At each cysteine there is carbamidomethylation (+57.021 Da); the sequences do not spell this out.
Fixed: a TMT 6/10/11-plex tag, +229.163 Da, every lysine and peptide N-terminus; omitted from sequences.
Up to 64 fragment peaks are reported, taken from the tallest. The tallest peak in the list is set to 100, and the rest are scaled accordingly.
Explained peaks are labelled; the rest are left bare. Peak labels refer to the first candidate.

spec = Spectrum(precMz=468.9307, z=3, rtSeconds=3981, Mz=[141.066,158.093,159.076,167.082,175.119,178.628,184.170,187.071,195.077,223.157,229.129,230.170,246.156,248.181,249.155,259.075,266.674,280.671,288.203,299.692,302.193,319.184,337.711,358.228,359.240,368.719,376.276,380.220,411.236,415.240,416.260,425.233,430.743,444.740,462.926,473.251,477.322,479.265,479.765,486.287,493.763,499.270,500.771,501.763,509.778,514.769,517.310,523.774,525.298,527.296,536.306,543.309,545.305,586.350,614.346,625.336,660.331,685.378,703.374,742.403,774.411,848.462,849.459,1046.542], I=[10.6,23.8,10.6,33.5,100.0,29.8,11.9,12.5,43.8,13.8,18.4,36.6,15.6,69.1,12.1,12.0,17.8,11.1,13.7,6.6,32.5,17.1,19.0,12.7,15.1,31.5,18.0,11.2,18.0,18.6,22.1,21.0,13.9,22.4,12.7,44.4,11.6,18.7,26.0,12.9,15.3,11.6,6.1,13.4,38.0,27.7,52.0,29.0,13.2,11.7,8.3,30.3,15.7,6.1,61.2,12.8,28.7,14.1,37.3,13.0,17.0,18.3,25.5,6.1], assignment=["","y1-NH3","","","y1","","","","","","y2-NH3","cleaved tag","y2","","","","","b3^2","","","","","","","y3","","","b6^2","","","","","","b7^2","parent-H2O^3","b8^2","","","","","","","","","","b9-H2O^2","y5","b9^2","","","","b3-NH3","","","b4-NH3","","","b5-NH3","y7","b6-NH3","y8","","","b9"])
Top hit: RSSAAGEGTLAR
Match probability: 99%
Next best: none close
Formula: C54[13C]4H102N19[15N]O20
Error: +1.3 ppm
Share of listed intensity explained: 42%
From protein: Latent-transforming growth factor beta-binding protein 2 (LTBP2, Q14767)
Position in protein: 248-259
Residues whose order the peaks leave open: R1-S3

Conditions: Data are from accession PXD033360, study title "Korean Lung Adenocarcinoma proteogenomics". The sample was sourced from Homo sapiens. Sample conditions: material: lung tissue; clinical group: never-smoker lung adenocarcinoma without EGFR or ALK alteration; extract: tryptic peptides, high-pH reversed-phase fraction, global proteome; fraction: 19. Proteolysis was carried out with trypsin. The mass spectrometer used was Q Exactive, with HCD as the fragmentation method.